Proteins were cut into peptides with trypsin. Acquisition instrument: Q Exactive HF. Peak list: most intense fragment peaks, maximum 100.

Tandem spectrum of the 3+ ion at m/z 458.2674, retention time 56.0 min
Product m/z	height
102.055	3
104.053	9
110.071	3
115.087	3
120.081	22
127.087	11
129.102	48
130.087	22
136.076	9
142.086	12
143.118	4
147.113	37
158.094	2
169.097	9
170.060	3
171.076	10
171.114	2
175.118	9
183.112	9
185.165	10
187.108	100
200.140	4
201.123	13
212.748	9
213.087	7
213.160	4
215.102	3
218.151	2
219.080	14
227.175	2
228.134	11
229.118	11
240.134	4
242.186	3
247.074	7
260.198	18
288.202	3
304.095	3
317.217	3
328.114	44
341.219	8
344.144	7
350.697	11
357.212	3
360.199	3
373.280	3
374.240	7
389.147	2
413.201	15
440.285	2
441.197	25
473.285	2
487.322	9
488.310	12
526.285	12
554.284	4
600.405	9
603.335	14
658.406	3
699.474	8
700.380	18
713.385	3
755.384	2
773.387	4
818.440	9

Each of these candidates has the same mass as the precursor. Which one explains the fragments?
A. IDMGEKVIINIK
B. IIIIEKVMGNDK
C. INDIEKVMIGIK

A, peptide IDMGEKVIINIK. Match counts for b and y ions: 8 for A, 2 for B and 5 for C.

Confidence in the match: confident, 99%
Annotation:
ion	m/z
immonium E	102.055
immonium M	104.053
y(1)-H2O	129.102
y(1)-NH3	130.087
y(1)	147.113
a(2)	201.123
b(2)	229.118
y(2)-H2O	242.186
y(2)	260.198
int(DMG)	304.095
int(IIN)	341.219
y(3)-NH3	357.212
y(3)	374.240
int(VIIN)	440.285
y(4)	487.322
y(5)	600.405
y(6)	699.474
b(7)	773.387